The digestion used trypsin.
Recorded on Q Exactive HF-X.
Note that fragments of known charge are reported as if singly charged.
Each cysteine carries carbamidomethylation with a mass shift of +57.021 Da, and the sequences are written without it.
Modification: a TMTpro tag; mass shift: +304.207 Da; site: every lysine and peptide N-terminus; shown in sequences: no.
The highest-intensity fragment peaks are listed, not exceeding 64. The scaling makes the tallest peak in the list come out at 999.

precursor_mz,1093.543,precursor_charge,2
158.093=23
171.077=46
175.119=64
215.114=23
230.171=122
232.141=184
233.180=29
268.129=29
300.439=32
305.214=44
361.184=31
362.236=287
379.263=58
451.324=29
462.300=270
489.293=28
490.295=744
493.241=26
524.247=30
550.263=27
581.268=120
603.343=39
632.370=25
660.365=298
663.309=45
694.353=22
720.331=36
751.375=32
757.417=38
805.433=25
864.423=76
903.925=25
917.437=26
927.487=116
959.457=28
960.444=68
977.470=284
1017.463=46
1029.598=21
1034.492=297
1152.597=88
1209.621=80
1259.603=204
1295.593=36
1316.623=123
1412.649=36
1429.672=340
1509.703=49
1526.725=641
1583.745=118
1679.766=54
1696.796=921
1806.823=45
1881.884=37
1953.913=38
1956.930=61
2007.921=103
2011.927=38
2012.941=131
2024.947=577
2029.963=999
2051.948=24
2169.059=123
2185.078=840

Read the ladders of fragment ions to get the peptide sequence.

The neutral mass calculated from the precursor m/z 1093.543 and charge 2+ is 2185.071 Da.

y ladder as read from the C-terminus, with water plus a proton (19.018) as the base:
y1 175.119: +156.101 = R
y2 232.141: +57.022 = G
y3 361.184: +129.043 = E
y4 524.247: +163.063 = Y
y5 581.268: +57.021 = G
y6 694.353: +113.085 = L/I
y7 751.375: +57.022 = G
y8 864.423: +113.048 = P(+15.99)
y9 977.470: +113.047 = P(+15.99)
y10 1034.492: +57.022 = G
y12 1259.603: +225.111 = a gap consistent with P + Q
y13 1316.623: +57.020 = G
y14 1429.672: +113.049 = P(+15.99)
y15 1526.725: +97.053 = P
y16 1583.745: +57.020 = G
y17 1696.796: +113.051 = P(+15.99)
Subtract the last y ion from the whole peptide (MH+): 489.28 = a gap consistent with A + N, or G + Q, after taking off the terminal +304.21

The b ladder begins at 1.007 (a proton) and is read from the N-terminus:
b1 362.236: +361.229 = G with the terminal +304.21
b2 490.295: +128.059 = Q
b3 603.343: +113.048 = P(+15.99)
b4 660.365: +57.022 = G
b5 757.417: +97.052 = P
b 927.487: +170.070 = residues left unassigned
b 1152.597: +225.110 = a gap consistent with P + Q
b 1209.621: +57.024 = G

Together the steps give GQP(+15.99)GPP(+15.99)G<gap 225.110>GP(+15.99)P(+15.99)GLGYEGR, with each open stretch written as its mass. Leu and Ile weigh the same, so both are written L.

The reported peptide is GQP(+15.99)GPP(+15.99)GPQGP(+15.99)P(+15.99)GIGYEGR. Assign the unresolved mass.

- PQ: calculated 225.111, observed 225.110
Whole peptide: calculated 2185.072 Da, measured 2185.071.

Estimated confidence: 0.90
Peak identities: y1-NH3 at 158.09, int. P(+15.99)G at 171.08, y1 at 175.12, y2-NH3 at 215.11, y2 at 232.14, int. P(+15.99)GP at 268.13, whole tag at 305.21, y3 at 361.18, b1 at 362.24, a2 at 462.30, b2 at 490.30, int. PP(+15.99)GPQ at 493.24, y4 at 524.25, int. PP(+15.99)GPQG at 550.26, y5 at 581.27, b3 at 603.34, a4 at 632.37, b4 at 660.37, y6 at 694.35, y7 at 751.38, b5 at 757.42, y8 at 864.42, y18-H2O++ at 903.93, b7 at 927.49, y9-H2O at 959.46, y9-NH3 at 960.44, y9 at 977.47, y10-NH3 at 1017.46, y10 at 1034.49, b9 at 1152.60, b10 at 1209.62, y12 at 1259.60, y13 at 1316.62, y14-NH3 at 1412.65, y14 at 1429.67, y15-NH3 at 1509.70, y15 at 1526.73, y16 at 1583.75, y17-NH3 at 1679.77, y17 at 1696.80